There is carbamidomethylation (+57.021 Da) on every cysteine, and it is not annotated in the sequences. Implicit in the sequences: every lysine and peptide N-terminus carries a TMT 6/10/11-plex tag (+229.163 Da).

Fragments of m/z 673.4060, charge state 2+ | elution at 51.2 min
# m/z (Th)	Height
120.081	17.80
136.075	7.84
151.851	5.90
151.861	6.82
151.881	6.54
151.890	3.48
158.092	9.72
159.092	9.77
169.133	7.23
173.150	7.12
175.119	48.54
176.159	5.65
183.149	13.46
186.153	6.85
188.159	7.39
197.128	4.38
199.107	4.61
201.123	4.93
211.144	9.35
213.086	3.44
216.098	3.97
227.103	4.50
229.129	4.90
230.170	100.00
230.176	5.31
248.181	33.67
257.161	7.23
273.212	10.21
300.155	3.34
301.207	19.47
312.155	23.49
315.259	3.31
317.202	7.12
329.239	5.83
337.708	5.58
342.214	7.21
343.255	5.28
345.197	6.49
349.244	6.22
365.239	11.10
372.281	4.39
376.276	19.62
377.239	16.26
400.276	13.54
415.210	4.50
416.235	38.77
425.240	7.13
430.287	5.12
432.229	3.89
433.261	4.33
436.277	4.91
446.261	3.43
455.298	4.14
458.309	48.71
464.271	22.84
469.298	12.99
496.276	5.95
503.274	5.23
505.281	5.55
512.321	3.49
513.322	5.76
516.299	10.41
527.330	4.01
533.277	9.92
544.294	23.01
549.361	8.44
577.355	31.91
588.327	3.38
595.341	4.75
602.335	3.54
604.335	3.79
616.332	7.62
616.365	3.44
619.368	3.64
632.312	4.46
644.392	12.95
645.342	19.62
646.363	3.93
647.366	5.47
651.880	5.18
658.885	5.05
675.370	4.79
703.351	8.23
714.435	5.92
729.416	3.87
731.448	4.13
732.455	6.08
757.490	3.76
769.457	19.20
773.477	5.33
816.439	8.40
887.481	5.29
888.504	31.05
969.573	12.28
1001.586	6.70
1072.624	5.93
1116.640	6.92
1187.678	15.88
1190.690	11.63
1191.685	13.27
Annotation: 120.08 (F immonium) | 158.09 (y1-NH3) | 175.12 (y1) | 230.17 (whole tag) | 257.16 (y2-NH3) | 300.16 (DLA internal) | 312.16 (PVD internal) | 349.24 (a1) | 377.24 (b1) | 425.24 (LPVD internal) | 433.26 (y8-NH3 2+) | 436.28 (a2) | 446.26 (b2-H2O) | 458.31 (y4) | 464.27 (b2) | 496.28 (PVDLA internal) | 549.36 (a3) | 577.36 (b3) | 595.34 (PVDLAV internal) | 769.46 (y7) | 773.48 (b5) | 888.50 (b6) | 969.57 (y9) | 1001.59 (b7) | 1072.62 (b8)
Shortlist:
1. FSLPVDLAVR (confidence 0.99)
Molecular formula: C60[13C]4H105N14[15N]O16
Theoretical neutral mass: 1344.7968 Da
Mass error: +0.5 ppm
Intensity explained: 43%
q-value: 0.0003
Source protein: RUN domain containing 1 (Rundc1, F1LVT5)
Residues: 599-608
Precursor neutral mass: 1344.797 Da

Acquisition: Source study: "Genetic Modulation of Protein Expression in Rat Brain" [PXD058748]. The sample analysed here came from Rattus norvegicus. The proteins had been digested by trypsin. Spectra from Orbitrap Fusion, fragmentation method HCD.